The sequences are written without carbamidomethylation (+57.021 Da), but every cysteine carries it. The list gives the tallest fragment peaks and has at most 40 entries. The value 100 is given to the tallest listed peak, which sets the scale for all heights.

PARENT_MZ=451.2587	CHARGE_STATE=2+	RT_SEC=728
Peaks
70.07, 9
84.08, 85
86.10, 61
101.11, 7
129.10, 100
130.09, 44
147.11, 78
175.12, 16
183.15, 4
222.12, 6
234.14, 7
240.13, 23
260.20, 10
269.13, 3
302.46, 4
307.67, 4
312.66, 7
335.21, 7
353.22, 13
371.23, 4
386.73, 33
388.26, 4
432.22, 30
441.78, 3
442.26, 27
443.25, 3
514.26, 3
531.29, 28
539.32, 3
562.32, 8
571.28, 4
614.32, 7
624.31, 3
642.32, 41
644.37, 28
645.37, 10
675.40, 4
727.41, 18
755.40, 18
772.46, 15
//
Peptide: unidentified
Seems to contain ions of: ERVEGAIK, 2+, precursor 451.26. Ions: y1 147.11, y2 260.20, y4 388.26, b4 514.26, b5 571.28, b6 642.32, b7 755.40

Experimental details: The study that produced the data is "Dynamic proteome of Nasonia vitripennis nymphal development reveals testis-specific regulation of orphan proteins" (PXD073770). This one is from Nasonia vitripennis. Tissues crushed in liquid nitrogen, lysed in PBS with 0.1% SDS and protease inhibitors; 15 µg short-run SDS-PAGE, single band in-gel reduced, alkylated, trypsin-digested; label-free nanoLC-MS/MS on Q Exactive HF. Protease: trypsin. The instrument in this experiment was Q Exactive HF.